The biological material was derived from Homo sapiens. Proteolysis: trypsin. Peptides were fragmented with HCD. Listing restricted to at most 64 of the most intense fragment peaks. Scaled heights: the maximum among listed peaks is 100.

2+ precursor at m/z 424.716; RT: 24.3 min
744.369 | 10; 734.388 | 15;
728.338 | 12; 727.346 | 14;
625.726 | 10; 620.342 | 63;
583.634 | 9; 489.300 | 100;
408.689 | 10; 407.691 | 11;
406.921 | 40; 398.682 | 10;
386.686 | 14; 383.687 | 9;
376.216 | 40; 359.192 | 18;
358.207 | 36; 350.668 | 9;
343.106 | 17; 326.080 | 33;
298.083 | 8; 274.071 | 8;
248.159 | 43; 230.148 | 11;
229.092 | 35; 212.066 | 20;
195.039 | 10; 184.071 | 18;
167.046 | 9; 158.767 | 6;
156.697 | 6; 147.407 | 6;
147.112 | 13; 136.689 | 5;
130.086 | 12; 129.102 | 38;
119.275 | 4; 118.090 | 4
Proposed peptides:
1. NNMIQTK	confident
Modifications: none; Formula: C34H61N11O12S; Monoisotopic mass: 847.4222 Da; Backbone bonds with an ion: 6 of 6
Peak assignments:
489.300	y4
620.342	y5
248.159	y2
376.216	y3
129.102	y1-H2O
358.207	y3-H2O
229.092	b2
212.066	b2-NH3
359.192	y3-NH3
343.106	b3-NH3
734.388	y6
147.112	y1
130.086	y1-NH3
230.148	y2-H2O